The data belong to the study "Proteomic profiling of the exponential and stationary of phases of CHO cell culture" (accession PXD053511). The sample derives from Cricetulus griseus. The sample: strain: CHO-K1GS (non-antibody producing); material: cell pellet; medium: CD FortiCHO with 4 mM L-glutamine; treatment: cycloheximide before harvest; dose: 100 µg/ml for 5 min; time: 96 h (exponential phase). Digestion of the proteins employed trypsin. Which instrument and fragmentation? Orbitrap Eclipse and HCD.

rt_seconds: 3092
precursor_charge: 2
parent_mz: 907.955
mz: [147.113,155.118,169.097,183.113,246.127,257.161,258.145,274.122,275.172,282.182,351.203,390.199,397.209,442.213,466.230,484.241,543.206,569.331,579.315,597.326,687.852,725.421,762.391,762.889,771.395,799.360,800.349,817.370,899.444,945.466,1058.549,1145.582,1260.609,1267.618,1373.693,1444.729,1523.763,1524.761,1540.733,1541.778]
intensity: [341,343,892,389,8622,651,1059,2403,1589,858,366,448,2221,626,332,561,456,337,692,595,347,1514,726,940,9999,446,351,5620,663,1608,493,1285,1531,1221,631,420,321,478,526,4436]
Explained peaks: 147.11 y(1); 275.17 y(2); 390.20 y(3); 817.37 y(7); 945.47 y(8); 1058.55 y(9); 1145.58 y(10); 1260.61 y(11); 1373.69 y(12); 1444.73 y(13); 1541.78 y(14); 771.40 y(14)++; 274.12 b(2); 442.21 b(4); 1540.73 b(14); 257.16 y(2)-H2O; 258.15 y(2)-NH3; 799.36 y(7)-H2O; 800.35 y(7)-NH3; 1523.76 y(14)-H2O; 1524.76 y(14)-NH3; 762.39 y(14)-H2O++; 762.89 y(14)-NH3++; 246.13 a(2); 899.44 precursor-NH3++; 169.10 internal PA; 282.18 internal IPA; 397.21 internal PALD; 484.24 internal PALDS; 543.21 internal PSNED; 597.33 internal PALDSL
Suggested sequence: C(+57.02)IPALDSLKPSNEDQK
Conf.: high
Modified residues: carbamidomethylation on C1
Formula: C76H127N21O28S
Theoretical neutral mass: 1813.8880 Da
Backbone bonds with an ion: 11 of 15
Precursor neutral mass: 1813.895 Da